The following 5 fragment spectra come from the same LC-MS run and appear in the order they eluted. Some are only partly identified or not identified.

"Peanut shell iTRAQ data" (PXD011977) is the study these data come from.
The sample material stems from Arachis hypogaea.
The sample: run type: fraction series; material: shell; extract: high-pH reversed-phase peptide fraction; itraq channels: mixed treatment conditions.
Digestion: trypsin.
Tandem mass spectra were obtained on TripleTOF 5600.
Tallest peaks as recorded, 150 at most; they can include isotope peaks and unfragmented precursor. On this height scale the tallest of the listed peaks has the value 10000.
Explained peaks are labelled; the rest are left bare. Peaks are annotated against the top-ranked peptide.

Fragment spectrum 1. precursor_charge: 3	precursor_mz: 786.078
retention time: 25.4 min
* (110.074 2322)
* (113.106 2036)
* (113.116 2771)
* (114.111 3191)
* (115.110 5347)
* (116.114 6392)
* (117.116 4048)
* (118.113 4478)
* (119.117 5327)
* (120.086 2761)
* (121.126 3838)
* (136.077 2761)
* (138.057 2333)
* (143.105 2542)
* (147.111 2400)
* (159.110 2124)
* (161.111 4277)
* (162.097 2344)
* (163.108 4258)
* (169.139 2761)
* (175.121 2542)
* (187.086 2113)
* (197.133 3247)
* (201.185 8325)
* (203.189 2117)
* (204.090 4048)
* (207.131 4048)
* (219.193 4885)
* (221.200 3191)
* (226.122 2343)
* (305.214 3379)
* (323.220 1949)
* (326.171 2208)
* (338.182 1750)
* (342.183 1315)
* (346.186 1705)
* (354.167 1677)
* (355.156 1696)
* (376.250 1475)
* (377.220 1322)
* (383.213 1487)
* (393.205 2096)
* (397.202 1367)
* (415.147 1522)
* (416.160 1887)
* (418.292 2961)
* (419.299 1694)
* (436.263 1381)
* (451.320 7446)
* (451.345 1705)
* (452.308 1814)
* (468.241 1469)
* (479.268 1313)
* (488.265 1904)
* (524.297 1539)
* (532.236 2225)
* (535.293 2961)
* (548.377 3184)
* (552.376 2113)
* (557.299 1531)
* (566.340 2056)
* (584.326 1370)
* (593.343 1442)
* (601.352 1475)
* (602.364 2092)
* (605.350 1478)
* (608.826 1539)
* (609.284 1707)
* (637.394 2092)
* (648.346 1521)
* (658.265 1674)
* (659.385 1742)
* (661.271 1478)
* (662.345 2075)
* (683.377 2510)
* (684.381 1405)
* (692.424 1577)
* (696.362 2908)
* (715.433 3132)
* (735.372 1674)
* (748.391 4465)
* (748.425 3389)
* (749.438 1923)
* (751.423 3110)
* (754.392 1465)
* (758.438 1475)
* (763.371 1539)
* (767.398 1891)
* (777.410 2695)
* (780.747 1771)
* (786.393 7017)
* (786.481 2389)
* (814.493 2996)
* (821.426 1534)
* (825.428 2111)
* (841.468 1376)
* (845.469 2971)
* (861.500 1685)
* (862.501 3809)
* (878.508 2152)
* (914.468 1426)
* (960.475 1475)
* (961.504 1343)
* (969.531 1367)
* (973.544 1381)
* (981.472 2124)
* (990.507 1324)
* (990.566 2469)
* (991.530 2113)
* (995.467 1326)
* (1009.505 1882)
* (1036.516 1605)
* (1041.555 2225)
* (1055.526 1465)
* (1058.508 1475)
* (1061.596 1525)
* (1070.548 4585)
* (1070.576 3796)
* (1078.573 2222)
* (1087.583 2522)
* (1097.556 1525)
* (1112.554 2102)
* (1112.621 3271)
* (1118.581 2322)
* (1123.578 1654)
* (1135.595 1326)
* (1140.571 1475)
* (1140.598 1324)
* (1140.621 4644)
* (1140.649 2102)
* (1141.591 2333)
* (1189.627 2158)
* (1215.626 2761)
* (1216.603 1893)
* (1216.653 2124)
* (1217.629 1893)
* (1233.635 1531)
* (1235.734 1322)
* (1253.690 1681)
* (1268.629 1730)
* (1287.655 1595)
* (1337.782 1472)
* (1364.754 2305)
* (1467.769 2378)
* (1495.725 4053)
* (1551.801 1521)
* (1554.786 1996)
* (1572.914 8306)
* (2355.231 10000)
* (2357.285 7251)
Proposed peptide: unidentified

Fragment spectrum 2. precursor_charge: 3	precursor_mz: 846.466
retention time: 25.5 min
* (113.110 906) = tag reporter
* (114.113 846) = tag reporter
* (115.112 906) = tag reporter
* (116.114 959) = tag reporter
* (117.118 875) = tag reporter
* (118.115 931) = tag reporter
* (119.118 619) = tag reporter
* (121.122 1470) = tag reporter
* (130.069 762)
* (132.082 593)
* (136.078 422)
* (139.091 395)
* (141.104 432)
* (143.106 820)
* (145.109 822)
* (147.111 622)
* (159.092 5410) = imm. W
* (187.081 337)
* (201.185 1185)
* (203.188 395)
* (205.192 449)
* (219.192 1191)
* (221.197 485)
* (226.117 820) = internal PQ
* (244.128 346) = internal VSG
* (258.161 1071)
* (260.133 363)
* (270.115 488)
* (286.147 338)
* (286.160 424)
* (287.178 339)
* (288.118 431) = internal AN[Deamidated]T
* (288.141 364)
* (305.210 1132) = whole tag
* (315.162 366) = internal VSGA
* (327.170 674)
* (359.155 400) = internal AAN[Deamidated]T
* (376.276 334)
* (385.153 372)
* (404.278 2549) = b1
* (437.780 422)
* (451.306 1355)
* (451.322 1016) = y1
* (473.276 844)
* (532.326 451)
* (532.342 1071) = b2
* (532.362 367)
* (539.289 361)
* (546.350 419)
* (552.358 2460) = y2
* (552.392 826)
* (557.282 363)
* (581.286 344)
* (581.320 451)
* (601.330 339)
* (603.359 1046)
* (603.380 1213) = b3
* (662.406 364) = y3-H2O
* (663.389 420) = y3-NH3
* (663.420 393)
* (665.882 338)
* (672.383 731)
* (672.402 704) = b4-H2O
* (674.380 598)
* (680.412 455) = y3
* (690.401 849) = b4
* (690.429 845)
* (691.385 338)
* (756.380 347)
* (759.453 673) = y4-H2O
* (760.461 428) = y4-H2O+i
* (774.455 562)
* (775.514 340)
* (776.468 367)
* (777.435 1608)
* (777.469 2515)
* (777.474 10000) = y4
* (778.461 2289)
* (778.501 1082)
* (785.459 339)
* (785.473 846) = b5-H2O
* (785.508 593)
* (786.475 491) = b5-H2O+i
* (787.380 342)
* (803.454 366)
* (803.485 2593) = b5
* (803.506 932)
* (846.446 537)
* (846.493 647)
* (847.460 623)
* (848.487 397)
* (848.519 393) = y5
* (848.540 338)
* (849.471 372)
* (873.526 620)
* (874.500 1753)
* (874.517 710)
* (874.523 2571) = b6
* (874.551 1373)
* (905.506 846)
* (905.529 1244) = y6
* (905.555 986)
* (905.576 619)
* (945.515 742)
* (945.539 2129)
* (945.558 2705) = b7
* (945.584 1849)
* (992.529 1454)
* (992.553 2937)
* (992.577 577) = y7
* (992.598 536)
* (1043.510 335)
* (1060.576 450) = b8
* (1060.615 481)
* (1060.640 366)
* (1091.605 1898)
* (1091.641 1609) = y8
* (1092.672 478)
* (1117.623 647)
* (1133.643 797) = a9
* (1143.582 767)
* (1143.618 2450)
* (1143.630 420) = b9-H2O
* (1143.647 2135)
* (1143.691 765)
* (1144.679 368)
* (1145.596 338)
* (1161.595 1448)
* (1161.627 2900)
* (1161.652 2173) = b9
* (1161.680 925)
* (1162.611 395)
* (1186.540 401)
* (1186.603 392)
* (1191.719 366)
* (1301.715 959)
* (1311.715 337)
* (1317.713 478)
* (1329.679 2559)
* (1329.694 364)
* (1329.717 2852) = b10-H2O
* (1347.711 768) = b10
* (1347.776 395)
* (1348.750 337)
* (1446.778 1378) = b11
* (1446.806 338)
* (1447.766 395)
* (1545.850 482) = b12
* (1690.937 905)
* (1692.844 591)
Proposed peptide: [iTRAQ8plex]-VQASIAAN[Deamidated]TWVVSGAPQTK[iTRAQ8plex] [secure]
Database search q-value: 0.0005

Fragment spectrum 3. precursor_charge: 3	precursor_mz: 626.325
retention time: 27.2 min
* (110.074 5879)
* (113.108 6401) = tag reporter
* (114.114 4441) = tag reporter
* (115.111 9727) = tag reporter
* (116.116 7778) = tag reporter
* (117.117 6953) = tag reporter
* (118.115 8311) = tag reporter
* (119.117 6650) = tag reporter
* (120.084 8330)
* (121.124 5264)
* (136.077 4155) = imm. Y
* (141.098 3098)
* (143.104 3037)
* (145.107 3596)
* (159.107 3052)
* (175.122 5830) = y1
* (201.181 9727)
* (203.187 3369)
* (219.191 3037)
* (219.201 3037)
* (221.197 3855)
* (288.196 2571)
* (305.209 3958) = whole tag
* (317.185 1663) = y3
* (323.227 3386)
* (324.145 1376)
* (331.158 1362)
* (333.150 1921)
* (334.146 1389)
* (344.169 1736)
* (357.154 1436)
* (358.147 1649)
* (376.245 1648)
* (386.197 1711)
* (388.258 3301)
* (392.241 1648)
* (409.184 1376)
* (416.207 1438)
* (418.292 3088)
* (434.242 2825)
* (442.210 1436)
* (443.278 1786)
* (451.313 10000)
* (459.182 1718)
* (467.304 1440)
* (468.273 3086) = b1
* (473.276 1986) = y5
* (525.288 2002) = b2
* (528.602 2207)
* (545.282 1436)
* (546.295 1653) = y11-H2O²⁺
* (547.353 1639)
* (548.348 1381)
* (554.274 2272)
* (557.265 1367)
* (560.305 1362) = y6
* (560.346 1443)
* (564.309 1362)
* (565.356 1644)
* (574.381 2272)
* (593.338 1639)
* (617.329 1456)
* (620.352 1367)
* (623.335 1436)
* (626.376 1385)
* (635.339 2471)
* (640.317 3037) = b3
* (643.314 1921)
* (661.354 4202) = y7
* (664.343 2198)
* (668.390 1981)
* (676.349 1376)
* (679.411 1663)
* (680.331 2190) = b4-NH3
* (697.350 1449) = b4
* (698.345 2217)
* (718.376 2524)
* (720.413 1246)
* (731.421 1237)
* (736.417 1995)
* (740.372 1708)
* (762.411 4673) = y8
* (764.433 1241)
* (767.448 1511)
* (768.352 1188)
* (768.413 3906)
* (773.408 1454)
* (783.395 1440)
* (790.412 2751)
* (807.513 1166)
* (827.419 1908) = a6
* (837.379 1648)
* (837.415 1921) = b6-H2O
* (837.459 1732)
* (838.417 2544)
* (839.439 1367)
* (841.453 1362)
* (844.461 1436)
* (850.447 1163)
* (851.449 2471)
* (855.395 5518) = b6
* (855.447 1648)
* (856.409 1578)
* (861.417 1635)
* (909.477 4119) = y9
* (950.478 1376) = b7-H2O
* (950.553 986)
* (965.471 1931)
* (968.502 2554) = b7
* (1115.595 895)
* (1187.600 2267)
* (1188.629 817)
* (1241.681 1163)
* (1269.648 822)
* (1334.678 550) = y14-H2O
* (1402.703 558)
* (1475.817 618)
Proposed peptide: [iTRAQ8plex]-YGN[Deamidated]GASIFTTSGVAAR [probable]

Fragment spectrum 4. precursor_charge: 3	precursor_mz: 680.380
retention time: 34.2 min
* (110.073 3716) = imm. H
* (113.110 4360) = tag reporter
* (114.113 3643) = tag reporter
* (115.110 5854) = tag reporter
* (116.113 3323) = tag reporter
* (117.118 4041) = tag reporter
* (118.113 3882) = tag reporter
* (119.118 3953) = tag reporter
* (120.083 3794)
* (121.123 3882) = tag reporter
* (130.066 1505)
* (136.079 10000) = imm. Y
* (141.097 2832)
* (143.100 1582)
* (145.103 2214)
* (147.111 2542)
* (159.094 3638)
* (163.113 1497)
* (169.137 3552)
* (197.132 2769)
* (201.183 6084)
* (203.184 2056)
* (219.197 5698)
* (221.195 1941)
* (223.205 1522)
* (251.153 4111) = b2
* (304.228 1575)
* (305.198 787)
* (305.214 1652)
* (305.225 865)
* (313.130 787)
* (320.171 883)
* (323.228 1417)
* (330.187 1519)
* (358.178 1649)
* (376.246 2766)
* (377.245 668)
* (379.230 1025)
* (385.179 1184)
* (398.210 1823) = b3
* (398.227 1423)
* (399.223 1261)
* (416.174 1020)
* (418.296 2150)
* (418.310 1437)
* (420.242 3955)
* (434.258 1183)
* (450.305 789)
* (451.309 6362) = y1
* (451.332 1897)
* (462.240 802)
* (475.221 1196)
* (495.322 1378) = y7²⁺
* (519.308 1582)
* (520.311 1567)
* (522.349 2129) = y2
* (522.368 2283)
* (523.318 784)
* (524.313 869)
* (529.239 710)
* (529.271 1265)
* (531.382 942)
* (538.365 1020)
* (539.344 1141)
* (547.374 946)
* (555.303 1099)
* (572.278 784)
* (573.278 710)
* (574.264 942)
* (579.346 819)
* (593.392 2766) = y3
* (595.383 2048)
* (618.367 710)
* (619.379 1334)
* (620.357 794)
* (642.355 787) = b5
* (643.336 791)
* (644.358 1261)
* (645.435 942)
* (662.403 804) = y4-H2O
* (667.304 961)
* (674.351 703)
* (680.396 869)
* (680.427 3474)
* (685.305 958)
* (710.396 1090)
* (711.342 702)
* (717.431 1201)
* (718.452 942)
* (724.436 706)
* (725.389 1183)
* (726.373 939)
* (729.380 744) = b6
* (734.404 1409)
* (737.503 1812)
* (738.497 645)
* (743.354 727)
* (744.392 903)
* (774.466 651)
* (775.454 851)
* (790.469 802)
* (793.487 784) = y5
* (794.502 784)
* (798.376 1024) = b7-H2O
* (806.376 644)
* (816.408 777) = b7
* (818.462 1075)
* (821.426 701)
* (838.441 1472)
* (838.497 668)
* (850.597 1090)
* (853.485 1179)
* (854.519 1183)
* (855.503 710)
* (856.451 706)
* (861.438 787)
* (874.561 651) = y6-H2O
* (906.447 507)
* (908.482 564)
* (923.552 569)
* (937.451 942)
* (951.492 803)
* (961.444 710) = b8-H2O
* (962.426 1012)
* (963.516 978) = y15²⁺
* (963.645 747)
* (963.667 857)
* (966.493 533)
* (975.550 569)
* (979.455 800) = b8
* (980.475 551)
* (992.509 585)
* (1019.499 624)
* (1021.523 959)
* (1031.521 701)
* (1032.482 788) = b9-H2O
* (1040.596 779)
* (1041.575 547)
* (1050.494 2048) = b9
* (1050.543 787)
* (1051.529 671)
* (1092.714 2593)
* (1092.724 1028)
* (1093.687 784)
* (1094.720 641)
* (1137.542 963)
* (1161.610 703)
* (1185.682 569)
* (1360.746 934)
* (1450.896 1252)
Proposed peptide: IHFMLSSYAPVISAAK[iTRAQ8plex] [secure]
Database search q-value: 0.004

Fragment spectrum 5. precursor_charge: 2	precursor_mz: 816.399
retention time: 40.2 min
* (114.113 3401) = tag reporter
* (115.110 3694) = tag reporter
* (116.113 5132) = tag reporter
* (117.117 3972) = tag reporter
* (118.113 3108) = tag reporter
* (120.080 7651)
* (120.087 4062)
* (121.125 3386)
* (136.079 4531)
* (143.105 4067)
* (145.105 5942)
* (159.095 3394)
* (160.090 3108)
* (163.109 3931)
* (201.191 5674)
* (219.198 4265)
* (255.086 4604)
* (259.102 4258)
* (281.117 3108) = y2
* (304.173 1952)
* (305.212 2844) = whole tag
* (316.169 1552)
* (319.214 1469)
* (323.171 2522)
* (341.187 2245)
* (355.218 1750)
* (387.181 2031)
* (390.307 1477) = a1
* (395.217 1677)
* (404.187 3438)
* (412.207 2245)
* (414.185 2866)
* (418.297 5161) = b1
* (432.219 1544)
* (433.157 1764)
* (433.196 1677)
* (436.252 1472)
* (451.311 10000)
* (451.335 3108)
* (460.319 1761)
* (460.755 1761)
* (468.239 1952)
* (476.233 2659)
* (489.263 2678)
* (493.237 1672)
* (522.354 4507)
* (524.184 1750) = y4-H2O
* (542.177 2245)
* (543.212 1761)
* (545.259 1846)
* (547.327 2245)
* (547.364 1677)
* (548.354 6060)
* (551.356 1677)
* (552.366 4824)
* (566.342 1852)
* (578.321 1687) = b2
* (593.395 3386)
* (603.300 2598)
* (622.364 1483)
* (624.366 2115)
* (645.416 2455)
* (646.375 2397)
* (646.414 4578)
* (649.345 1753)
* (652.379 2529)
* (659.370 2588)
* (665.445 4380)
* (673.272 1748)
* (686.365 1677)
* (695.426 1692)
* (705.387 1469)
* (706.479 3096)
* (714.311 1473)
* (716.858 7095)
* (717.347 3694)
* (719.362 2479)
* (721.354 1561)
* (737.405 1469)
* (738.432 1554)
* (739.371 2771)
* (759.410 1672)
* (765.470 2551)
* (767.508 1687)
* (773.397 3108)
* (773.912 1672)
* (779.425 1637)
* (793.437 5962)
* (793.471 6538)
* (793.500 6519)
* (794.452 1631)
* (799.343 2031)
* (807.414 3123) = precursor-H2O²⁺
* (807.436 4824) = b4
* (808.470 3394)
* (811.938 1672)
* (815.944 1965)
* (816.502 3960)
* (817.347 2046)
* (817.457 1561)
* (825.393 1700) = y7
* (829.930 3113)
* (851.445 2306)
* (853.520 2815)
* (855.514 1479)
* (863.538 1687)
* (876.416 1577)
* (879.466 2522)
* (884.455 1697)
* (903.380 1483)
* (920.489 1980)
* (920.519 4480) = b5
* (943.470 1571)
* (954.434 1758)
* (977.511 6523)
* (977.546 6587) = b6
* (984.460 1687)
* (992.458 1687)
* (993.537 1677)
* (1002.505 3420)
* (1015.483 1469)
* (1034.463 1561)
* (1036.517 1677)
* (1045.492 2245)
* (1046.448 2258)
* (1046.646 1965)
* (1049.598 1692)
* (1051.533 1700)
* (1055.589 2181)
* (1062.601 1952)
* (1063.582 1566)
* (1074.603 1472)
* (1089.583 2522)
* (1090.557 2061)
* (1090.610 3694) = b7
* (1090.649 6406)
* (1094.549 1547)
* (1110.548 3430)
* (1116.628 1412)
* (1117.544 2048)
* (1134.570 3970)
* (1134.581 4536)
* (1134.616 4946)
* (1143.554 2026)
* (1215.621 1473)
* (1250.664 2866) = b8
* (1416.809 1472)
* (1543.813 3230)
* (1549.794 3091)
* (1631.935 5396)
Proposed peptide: [iTRAQ8plex]-IC[Carbamidomethyl]TQIGLC[Carbamidomethyl]TFD [probable]
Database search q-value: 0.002